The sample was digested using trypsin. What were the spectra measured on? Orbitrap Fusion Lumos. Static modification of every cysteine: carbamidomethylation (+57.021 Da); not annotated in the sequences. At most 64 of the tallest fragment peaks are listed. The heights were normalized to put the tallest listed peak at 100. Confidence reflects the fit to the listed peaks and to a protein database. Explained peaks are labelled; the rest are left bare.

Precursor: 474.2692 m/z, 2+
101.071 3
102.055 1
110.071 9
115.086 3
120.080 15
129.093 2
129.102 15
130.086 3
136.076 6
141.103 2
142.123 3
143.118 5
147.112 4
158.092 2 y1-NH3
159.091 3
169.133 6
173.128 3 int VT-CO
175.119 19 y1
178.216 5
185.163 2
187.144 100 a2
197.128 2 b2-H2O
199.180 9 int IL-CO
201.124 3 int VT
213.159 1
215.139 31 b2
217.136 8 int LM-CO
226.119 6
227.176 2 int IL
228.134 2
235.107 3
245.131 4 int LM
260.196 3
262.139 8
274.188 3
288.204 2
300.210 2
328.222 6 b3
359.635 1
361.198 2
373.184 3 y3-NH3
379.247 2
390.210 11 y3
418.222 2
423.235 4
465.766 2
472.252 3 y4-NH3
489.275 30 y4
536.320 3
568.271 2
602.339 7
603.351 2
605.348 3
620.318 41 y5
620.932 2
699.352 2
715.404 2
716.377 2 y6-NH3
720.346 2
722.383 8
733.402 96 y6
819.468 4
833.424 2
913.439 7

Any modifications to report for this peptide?
No modification to report.

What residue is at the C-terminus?
Arginine, written R.

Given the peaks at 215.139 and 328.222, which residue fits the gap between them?
A residue mass of 113.084, that of leucine or isoleucine (L/I), matches the observed gap of 113.083.

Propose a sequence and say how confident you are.
#1 TILMVTNR (99%)

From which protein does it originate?
Intermembrane lipid transfer protein VPS13C (VPS13C, Q709C8), residues 3644 to 3651.